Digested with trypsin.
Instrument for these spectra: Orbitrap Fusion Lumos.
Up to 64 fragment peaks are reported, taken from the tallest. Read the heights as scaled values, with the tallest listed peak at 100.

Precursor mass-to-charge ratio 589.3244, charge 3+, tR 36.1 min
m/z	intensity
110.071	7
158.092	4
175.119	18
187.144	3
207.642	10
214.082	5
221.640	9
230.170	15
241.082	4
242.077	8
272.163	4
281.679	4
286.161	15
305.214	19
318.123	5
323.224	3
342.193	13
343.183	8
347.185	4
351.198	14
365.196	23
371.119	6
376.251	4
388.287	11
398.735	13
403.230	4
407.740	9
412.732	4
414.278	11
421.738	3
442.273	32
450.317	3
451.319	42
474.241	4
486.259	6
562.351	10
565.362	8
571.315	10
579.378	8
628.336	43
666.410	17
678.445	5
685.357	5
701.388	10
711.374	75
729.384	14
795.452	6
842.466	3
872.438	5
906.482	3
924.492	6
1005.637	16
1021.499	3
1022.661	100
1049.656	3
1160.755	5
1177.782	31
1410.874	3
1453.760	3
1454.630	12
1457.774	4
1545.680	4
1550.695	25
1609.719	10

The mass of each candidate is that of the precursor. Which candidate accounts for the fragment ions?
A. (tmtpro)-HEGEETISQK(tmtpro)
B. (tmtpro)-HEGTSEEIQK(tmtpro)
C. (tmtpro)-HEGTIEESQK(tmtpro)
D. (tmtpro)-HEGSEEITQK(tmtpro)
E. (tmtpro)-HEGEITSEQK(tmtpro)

C, (tmtpro)-HEGTIEESQK(tmtpro).

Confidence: 0.99
Peak labels: 110.071 -> imm. H, 221.640 -> b1(2+), 281.679 -> y2-NH3(2+), 286.161 -> b2(2+), 305.214 -> intact tag, 365.196 -> b4(2+), 412.732 -> b5-H2O(2+), 414.278 -> a1, 421.738 -> b5(2+), 442.273 -> b1, 451.319 -> y1, 486.259 -> b6(2+), 562.351 -> y2-NH3, 571.315 -> b2, 579.378 -> y2, 628.336 -> b3, 666.410 -> y3, 701.388 -> a4, 711.374 -> b4-H2O, 729.384 -> b4, 795.452 -> y4, 842.466 -> b5, 906.482 -> y5-H2O, 924.492 -> y5